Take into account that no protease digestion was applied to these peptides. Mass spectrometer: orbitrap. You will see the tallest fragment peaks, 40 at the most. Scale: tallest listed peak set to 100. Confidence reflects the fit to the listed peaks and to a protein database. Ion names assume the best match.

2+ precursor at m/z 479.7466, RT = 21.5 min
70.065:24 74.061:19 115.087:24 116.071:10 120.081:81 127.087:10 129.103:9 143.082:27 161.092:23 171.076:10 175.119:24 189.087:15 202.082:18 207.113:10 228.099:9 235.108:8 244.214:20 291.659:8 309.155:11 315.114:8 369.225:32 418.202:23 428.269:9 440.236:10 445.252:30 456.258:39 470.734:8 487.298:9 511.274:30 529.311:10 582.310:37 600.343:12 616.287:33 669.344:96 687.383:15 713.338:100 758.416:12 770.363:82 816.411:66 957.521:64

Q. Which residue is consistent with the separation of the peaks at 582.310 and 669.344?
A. It works out to 87.034, which fits serine (S) (residue mass 87.032).

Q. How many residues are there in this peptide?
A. The peptide has 9 residues.

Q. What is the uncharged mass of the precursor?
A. Subtract 1.00728 from the m/z and multiply the result by 2: 957.479 Da.

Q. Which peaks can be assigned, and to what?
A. y1 +R (175.12) | y3 +QH (440.24) | y4 +A (511.27) | y5 +A (582.31) | y5++ (291.66) | y6 +S (669.34) | y7 +F (816.41) | b2 +AA (143.08) | a2 (115.09) | imm(F) (120.08)

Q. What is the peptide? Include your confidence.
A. AAFSAAQHR [very high, 99%]
Likely co-fragmented peptide: SNASATPVGR, charge 2, m/z 480.25; its peaks: b2 (202.08) | y5 (529.31) | y6 (600.34) | y7 (687.38) | y8 (758.42)